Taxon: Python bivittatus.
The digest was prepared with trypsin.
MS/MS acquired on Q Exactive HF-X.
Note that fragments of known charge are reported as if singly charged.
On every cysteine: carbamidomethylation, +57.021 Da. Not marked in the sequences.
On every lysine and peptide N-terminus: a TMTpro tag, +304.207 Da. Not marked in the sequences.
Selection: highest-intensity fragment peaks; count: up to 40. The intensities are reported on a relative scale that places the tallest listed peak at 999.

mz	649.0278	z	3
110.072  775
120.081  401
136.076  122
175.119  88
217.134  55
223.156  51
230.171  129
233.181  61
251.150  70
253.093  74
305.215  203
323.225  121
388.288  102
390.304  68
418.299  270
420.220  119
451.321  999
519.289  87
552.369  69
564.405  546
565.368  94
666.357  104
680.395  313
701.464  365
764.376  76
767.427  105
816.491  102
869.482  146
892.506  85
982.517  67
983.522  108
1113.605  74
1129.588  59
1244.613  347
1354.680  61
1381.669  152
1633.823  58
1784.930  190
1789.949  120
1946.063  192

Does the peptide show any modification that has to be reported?
The answer is no.

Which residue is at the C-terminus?
K (lysine).

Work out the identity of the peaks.
y1 +K (451.321); y2 +L (564.405); y3 +H (701.464); y4 +D (816.491); b1 +L (418.299); b2 +F (565.368); b3 +D (680.395); b4 +S (767.427); b6 +TN (982.517); b7 +F (1129.588); b8 +D (1244.613); b9 +H (1381.669); a1 (390.304); int HL-CO (223.156); int HL (251.150); int DH (253.093); immonium H (110.072); immonium F (120.081); cleaved tag (305.215)

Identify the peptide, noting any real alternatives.
LFDSTNFDHLK (99%)

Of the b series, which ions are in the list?
b1, b2, b3, b4, b6, b7, b8 and b9.

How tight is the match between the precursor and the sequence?
Using the theoretical m/z of 649.0273, one obtains an error of +0.7 ppm.

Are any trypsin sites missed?
No, none.